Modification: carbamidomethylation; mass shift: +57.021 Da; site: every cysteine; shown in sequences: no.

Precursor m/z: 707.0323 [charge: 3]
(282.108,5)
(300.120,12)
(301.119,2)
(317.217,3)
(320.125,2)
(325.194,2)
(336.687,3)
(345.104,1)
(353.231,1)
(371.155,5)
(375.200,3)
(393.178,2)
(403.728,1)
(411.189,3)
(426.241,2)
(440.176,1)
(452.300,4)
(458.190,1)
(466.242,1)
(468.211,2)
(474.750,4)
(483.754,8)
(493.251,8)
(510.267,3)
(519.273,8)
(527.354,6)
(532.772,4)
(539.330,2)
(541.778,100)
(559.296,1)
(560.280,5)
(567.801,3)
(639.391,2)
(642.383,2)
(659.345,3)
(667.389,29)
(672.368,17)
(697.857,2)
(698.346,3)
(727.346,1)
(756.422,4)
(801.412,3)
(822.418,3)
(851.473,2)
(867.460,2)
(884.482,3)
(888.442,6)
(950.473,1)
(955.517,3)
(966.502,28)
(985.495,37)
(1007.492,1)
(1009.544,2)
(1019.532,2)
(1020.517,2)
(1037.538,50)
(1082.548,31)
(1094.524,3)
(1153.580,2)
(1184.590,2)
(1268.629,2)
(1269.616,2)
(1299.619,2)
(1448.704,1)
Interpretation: IERTDAPGELAAPLTDFFR (0.60)
Neutral mass: 2118.075 Da
Fragment annotation:
966.502 y8
483.754 y8²⁺
1037.538 y9 +A
519.273 y9²⁺
1082.548 b10
541.778 b10²⁺
1153.580 b11 +A
474.750 y8-H2O²⁺
1019.532 y9-H2O
1020.517 y9-NH3
510.267 y9-H2O²⁺
532.772 b10-H2O²⁺

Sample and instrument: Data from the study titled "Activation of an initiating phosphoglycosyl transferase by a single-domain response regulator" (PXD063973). This sample is of Myxococcus xanthus DK 1622 origin. Sample details: strain: DK1622 background; material: cells. Digest: trypsin. For these measurements the instrument was Orbitrap Exploris 480 and fragmentation was done by HCD.